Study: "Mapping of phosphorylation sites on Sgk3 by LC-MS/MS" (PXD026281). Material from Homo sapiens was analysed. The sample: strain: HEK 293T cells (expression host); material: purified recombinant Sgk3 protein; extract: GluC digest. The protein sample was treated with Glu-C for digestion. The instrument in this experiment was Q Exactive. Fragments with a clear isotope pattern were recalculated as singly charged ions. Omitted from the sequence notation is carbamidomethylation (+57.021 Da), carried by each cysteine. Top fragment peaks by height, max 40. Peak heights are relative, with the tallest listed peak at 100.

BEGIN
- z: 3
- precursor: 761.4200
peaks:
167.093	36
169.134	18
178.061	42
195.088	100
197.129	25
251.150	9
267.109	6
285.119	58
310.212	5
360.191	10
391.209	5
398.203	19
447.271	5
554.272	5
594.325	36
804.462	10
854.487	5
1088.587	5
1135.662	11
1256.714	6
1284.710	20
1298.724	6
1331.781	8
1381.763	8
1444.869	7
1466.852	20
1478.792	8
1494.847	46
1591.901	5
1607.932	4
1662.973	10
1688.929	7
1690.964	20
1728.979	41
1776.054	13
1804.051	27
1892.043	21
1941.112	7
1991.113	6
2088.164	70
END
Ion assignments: y2 +HE = 285.119 | y3 +L = 398.203 | y5 +PV = 594.325 | y7 +PI = 804.462 | y15 = 1728.979 | y16 +Y = 1892.043 | y17 +V = 1991.113 | y18 +P = 2088.164 | b2 +GH = 195.088 | b4 +PV = 391.209 | b5 +Y = 554.272 | b13 = 1478.792 | b15 +PI = 1688.929 | y2-H2O = 267.109 | a2 = 167.093 | int PV-CO = 169.134 | int PV = 197.129 | int LH = 251.150 | int IPV = 310.212 | int PVY = 360.191 | int PVLH = 447.271
Proposed peptides:
* GHPVYPQLRPGYIPIPVLHE (90%)
Modified residues: none; Calculated mass: 2281.2372 Da; Precursor mass error: +0.4 ppm; Explained intensity: 65%; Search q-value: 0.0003; Organism: Homo sapiens